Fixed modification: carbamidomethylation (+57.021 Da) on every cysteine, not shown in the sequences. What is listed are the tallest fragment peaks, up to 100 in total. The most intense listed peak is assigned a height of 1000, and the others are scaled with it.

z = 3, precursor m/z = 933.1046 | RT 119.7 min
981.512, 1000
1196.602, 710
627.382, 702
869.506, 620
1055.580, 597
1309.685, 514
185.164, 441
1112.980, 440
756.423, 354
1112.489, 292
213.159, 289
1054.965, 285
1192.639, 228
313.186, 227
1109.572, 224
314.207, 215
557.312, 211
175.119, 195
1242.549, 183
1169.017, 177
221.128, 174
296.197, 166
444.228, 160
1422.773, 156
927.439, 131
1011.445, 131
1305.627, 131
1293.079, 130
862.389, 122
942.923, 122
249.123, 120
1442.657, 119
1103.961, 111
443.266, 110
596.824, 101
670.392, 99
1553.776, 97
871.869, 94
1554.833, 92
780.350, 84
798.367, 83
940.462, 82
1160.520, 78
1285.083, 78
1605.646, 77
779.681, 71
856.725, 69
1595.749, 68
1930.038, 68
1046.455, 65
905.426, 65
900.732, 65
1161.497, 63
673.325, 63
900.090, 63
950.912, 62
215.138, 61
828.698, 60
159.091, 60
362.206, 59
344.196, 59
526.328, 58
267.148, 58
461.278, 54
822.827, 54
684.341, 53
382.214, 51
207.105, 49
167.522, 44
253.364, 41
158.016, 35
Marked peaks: {"y1": 175.12, "y5": 627.38, "y6": 756.42, "y7": 869.51, "y8": 1055.58, "y9": 1192.64, "y9++": 596.82, "y12": 1595.75, "y14++": 942.92, "y15++": 1011.45, "y16++": 1054.97, "y17++": 1112.49, "y18++": 1169.02, "y19++": 1242.55, "y20++": 1293.08, "y20+++": 862.39, "b2": 213.16, "b3": 314.21, "b4": 461.28, "b13": 1605.65, "b14++": 871.87, "y16-NH3++": 1046.46, "y17-NH3++": 1103.96, "y18-NH3++": 1160.52, "b3-H2O": 296.20, "b4-H2O": 443.27, "a2": 185.16, "precursor-NH3+++": 927.44, "internal-LT": 215.14, "internal-TF-CO": 221.13, "internal-TF": 249.12, "internal-LTF-H2O": 344.20, "internal-LTF": 362.21, "imm(W)": 159.09, "y17++ M+1": 1112.98}
ID: VLTFLDSHCECNEHWLEPLLER - 99%
Precursor error: -2.9 ppm
Intensity explained: 58%
Backbone bonds with an ion: 14 of 21
Protein: Polypeptide N-acetylgalactosaminyltransferase 2 (GALNT2, Q10471)
Stretches of unproven order: V1-L2, C9-E10, C11-E13, P18-E21

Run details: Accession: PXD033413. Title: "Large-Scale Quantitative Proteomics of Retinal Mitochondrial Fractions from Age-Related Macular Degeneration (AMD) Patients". The sample was sourced from Homo sapiens. Conditions of this sample: material: retinal pigment epithelium, organelle-enriched fraction; clinical group: early AMD (Minnesota Grading System stage 2). For digestion, trypsin was used. Acquired on Orbitrap Fusion Lumos.